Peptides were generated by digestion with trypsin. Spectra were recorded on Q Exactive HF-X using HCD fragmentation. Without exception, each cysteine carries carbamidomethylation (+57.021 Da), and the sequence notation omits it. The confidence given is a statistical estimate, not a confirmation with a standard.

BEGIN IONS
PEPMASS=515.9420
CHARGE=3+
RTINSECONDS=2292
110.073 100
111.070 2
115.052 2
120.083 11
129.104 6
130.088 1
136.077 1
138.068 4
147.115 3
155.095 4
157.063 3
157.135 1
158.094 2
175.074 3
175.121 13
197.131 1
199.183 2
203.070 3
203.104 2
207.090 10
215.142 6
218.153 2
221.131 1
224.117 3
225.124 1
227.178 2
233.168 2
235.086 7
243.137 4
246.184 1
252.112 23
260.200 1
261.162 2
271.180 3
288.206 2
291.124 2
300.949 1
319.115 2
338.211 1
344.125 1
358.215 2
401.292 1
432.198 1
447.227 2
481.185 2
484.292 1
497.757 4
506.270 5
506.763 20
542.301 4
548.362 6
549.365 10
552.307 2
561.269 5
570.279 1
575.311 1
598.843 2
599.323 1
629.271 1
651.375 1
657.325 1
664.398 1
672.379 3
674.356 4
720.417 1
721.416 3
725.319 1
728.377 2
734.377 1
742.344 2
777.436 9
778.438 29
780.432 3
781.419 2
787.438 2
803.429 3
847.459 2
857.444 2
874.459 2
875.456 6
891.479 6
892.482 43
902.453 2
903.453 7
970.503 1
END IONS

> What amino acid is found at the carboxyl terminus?
Lysine (K)

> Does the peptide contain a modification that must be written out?
The answer is no.

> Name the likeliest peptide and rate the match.
- SDFLLENKDSHLK	99%

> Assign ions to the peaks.
110.073 [imm. H] | 120.083 [imm. F] | 129.104 [y1-18] | 542.301 [y9^2] | 147.115 [y1] | 175.074 [a2] | 672.379 [y11^2] | 203.070 [b2] | 598.843 [y10^2] | 599.323 [y5] | 130.088 [y1-17] | 260.200 [y2] | 970.503 [y8] | 484.292 [y4]
Apparently also in the isolation window: ELILNGGDAK (2+), giving 218.153 [y2] | 243.137 [b2] | 447.227 [y5] | 561.269 [y6] | 674.356 [y7] | 787.438 [y8]